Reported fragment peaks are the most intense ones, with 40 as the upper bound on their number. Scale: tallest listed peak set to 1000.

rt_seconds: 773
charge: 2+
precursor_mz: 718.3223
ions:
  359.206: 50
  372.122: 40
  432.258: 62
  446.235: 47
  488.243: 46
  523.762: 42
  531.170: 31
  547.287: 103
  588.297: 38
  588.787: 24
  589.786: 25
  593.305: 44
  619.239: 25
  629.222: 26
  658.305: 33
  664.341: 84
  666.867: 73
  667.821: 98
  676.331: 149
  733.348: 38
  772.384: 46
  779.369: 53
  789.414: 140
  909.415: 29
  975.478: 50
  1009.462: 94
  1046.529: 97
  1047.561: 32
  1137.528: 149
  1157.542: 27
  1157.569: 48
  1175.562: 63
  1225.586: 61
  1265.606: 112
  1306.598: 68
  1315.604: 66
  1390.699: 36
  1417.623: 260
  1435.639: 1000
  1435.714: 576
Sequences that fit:
- EMEAE[Carbamidomethyl]LEDERK - leaning
Fragment ions: 432.258 -> y3, 547.287 -> y4, 676.331 -> y5, 789.414 -> y6, 975.478 -> y7, 488.243 -> y7++, 523.762 -> y8++, 1175.562 -> y9, 1306.598 -> y10, 772.384 -> y6-NH3, 1157.542 -> y9-H2O, 372.122 -> b3-H2O, 629.222 -> b5-H2O, 1435.639 -> prec

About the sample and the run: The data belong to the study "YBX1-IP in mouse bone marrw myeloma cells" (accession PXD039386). The analysed material came from Mus musculus. Sample conditions: material: bone marrow myeloma cells; treatment: immunoprecipitation with anti-YBX1 antibody; extract: YBX1 immunoprecipitate, in-gel trypsin digest. Digestion: trypsin. Spectra were acquired by CID fragmentation; the instrument was Q Exactive HF.